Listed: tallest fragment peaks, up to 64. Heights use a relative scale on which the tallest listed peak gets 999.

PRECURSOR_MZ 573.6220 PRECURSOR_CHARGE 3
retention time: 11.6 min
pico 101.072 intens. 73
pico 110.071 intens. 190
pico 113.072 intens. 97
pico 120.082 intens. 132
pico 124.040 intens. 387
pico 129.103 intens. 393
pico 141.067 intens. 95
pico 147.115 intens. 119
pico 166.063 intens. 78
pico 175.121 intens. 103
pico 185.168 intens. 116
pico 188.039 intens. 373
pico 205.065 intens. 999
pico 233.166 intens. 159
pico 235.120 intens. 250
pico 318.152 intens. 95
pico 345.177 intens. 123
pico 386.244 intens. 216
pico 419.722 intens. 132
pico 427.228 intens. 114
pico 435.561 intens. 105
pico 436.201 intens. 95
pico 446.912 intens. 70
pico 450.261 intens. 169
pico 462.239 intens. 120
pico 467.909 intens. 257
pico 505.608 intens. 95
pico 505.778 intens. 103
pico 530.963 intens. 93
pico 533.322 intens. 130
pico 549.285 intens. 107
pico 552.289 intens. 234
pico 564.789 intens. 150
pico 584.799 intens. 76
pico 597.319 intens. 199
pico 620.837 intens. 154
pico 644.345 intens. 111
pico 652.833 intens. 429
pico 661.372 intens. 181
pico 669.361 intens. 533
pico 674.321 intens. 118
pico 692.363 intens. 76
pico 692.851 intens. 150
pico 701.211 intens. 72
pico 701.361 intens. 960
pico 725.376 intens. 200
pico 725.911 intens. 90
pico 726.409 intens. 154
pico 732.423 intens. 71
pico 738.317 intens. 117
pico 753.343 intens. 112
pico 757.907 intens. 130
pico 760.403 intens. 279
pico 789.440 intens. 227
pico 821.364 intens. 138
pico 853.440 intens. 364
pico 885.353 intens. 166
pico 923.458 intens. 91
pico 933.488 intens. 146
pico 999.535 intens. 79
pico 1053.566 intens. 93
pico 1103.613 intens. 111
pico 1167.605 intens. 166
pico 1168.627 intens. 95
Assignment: GM[+15.9949]LPHNSLGAQM[+15.9949]FRK, probability 99%
Bonds covered: 11 of 14; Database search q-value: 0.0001; Taxon: Acididesulfobacillus acetoxydans; Observed mass: 1717.844 Da; Order not shown by the fragments: G1-M2, M12-R14
Fragment assignments: imm Q = 101.072 | imm H = 110.071 | imm F = 120.082 | y1-H2O = 129.103 | b2-CH4SO = 141.067 | y1 = 147.115 | b2 = 205.065 | b3 = 318.152 | y7++ = 427.228 | internal-PHNS = 436.201 | y12+++ = 467.909 | y13+++ = 505.608 | y4-CH4SO = 533.322 | internal-PHNSL = 549.285 | y4 = 597.319 | y11-CH4SO++ = 620.837 | y11++ = 652.833 | y12-CH4SO++ = 669.361 | y12-H2O++ = 692.363 | y12-NH3++ = 692.851 | y12++ = 701.361 | y5 = 725.376 | y13-CH4SO++ = 725.911 | y13-CH4SO++ iso1 = 726.409 | y6-CH4SO = 732.423 | b7 = 753.343 | y13++ = 757.907 | y7-CH4SO = 789.440 | y7 = 853.440 | b9 = 923.458 | y9 = 1053.566 | y10-CH4SO = 1103.613 | y10 = 1167.605

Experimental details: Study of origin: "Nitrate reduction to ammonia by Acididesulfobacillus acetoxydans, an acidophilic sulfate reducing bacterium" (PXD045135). The sample under study is from Acididesulfobacillus acetoxydans. Sample details: strain: DSM 29876; material: cells; medium: anoxic basal medium with glycerol and yeast extract; time: mid-exponential phase; treatment: sulfate as electron acceptor (20 mM sulfate). Digestion was done with trypsin. Tandem mass spectra were obtained on Orbitrap Exploris 480 by means of HCD fragmentation.